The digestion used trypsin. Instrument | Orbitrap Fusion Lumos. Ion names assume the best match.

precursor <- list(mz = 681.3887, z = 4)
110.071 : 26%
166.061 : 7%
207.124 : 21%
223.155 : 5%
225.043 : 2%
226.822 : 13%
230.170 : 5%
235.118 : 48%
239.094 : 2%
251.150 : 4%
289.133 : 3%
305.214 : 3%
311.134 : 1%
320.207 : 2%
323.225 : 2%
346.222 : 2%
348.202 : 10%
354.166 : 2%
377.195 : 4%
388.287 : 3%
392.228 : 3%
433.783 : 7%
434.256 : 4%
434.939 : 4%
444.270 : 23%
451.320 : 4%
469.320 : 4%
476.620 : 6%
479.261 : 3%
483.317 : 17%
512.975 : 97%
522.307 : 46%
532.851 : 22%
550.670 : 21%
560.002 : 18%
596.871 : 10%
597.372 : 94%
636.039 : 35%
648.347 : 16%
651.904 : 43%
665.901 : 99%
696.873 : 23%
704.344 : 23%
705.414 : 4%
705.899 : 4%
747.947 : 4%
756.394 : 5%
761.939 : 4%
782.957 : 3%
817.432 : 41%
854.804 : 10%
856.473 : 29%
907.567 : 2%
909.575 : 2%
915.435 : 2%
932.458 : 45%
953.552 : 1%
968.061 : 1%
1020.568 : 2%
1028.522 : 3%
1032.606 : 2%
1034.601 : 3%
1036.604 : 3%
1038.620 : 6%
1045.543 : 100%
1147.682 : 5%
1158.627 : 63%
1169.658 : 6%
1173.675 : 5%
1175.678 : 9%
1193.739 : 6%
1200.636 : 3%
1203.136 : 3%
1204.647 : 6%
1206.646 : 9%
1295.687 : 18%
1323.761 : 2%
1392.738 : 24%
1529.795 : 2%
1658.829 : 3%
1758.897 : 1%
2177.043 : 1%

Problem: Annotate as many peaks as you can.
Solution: 377.20 (y3 +AMR), 704.34 (y6 +AQQ), 817.43 (y7 +I), 932.46 (y8 +D), 1045.54 (y9 +L), 1158.63 (y10 +I), 1295.69 (y11 +H), 648.35 (y11++), 1392.74 (y12 +P), 696.87 (y12++), 1529.80 (y13 +H), 1658.83 (y14 +E), 434.26 (b1 +[+304.2071]-E), 433.78 (b2++ +K[+304.2071]), 483.32 (b3++ +V), 532.85 (b4++ +V), 1193.74 (b5 +E), 597.37 (b5++), 665.90 (b6++ +H), 444.27 (b6+++), 476.62 (b7+++ +P), 782.96 (b8++ +H), 522.31 (b8+++), 560.00 (b9+++ +I), 953.55 (b11++ +LD), 636.04 (b11+++), 1173.68 (b15++), 289.13 (y2-NH3), 915.44 (y8-NH3), 1028.52 (y9-NH3), 756.39 (y13-H2O++), 1036.60 (b13-H2O++), 207.12 (internal HP-CO), 223.16 (internal HI-CO), 235.12 (internal HP), 251.15 (internal HI), 348.20 (internal PHI), 479.26 (internal HILD), 110.07 (immonium H), 305.21 (tag ion)

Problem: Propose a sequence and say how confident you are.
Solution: [+304.2071]-EK[+304.2071]VVEHPHILDIAQQAMR, probability 0.99